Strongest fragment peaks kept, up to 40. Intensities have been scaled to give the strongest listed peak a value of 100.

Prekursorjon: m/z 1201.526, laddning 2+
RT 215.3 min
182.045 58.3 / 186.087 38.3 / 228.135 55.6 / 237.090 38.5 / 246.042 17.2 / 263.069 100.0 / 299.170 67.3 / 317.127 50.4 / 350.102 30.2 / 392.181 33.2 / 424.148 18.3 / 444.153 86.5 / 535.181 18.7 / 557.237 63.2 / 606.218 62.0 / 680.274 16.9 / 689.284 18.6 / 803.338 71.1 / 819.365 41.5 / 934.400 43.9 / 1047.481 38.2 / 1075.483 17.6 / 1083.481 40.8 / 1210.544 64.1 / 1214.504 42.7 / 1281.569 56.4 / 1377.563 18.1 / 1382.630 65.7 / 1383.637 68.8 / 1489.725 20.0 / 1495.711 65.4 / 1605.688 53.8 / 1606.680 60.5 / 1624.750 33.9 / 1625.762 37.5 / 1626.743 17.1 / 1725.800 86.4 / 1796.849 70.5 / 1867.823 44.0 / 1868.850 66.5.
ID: DM(ox)SGQAATELTAYLDYVINAMS and a sodium ion in place of a proton (+21.982 Da), position not fixed by the fragments
Estimated probability: 0.90
Close rivals: n/a
Explained peaks: b2 at 263.069, y15 at 1725.800, y16 at 1796.849, y12 iso1 at 1383.637, INA internal at 299.170, y12 at 1382.630, y13 at 1495.711, y10 at 1210.544, b6 at 606.218, b15 iso1 at 1606.680, y11 at 1281.569, IN internal at 228.135, b15 at 1605.688, NAM internal at 317.127, b17 at 1867.823, y8 at 934.400, y2 at 237.090, GQ internal at 186.087, y9 at 1047.481, y14 iso1 at 1625.762, y14 at 1624.750, b3 at 350.102, b5 at 535.181

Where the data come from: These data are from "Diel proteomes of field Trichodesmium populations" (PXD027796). Conditions of this sample: organism: Trichodesmium; material: colonies of mixed morphology; setting: open ocean surface, subtropical Atlantic; extract: SDS protein extract, tryptic digest. Peptides were produced with trypsin as the protease. For these measurements the instrument was Q Exactive HF.